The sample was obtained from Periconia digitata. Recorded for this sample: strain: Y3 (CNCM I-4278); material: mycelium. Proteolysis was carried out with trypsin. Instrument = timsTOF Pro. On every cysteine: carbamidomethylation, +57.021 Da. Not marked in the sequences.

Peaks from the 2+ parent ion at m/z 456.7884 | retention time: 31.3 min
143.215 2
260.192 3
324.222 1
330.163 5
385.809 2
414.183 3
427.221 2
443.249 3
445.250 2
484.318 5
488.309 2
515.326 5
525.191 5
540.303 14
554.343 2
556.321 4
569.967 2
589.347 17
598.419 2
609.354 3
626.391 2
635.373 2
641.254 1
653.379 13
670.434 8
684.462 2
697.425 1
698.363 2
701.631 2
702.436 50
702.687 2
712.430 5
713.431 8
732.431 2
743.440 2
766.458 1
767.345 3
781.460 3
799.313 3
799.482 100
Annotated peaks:
260.192  y_2
488.309  y_4
589.347  y_5
702.436  y_6
799.482  y_7
324.222  b_3
653.379  b_6
766.458  b_7
781.460  y_7-H2O
635.373  b_6-H2O
330.163  TLD internal
Candidate sequences:
1) IPLTLDLK [firm]
PTMs: none | Formula: C43H77N9O12 | Error: -7.6 ppm | Backbone bonds with an ion: 6 of 7 | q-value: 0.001 | Protein: Importin N-terminal domain-containing protein (PDIGIT_LOCUS11834, A0A9W4UM42) | Position in protein: 284-291 | Taxon: Periconia digitata | Termini: one end was not made by the enzyme | Residues whose order the peaks leave open: L5-D6